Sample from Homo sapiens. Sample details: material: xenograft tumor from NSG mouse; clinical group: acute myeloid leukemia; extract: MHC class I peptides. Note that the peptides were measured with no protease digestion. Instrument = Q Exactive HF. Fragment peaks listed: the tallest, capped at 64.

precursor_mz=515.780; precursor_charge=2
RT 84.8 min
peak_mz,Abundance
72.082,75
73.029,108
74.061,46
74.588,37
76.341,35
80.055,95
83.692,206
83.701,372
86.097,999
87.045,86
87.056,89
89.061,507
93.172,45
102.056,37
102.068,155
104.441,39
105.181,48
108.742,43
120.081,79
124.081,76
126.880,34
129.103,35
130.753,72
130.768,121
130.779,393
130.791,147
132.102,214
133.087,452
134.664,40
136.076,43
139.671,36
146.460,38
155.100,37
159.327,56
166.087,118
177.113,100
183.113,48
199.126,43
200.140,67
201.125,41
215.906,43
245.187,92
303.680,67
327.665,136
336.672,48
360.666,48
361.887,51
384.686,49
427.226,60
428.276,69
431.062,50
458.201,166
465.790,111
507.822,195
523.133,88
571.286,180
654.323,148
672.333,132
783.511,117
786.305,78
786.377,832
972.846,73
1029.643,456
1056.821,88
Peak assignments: {"immonium T": 74.061, "immonium L/I": 86.097, "immonium N": 87.056, "immonium E": 102.056, "y1": 132.102, "y2": 245.187, "b6-H2O²⁺": 327.665, "b6²⁺": 336.672, "b7-H2O²⁺": 384.686, "b4": 458.201, "b5": 571.286, "b6-H2O": 654.323, "b6": 672.333, "b7": 786.377}
Peptide call: REGDLTNLL, probability 0.99
Chemical formula: C43H75N13O16 | Calculated mass: 1029.5455 Da | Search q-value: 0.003 | Protein's organism: Homo sapiens | Precursor neutral mass: 1029.545 Da | Residues whose order the peaks leave open: R1-D4